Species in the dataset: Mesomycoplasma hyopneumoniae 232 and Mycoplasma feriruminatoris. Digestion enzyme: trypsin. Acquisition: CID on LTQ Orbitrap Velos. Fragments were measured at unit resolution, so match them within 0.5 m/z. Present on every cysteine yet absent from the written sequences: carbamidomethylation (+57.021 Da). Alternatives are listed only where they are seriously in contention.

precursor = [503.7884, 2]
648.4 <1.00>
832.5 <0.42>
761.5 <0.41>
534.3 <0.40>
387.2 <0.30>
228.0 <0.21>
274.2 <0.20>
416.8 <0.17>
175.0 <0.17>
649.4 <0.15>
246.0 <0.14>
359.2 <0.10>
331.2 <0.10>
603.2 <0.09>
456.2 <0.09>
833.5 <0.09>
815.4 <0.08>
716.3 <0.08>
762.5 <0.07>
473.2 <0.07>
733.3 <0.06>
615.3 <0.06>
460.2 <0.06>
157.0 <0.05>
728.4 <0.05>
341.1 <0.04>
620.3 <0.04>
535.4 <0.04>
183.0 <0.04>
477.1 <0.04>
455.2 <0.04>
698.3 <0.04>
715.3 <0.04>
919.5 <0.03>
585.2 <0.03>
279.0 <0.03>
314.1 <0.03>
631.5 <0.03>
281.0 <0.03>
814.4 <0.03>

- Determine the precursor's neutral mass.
  Neutral mass: 1005.562 Da; formula: (m/z − 1.00728) × 2.

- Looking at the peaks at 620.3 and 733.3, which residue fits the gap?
  The gap is 113.0, which matches leucine or isoleucine (L/I), residue mass 113.1.

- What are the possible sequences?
  SSALNFLVR - 99%

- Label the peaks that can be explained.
  157.0 is b2-H2O | 175.0 is b2 or y1 | 228.0 is b3-H2O | 246.0 is b3 | 274.2 is y2 | 331.2 is a4 | 341.1 is b4-H2O | 359.2 is b4 | 387.2 is y3 | 416.8 is y7²⁺ | 455.2 is b5-H2O | 456.2 is b5-NH3 | 460.2 is y8²⁺ | 473.2 is b5 | 534.3 is y4 | 535.4 is y4 isotope | 603.2 is b6-NH3 | 620.3 is b6 | 648.4 is y5 | 649.4 is y5 isotope | 715.3 is b7-H2O | 716.3 is b7-NH3 | 733.3 is b7 | 761.5 is y6 | 762.5 is y6 isotope | 815.4 is b8-NH3 or y7-NH3 | 832.5 is y7 | 833.5 is y7 isotope | 919.5 is y8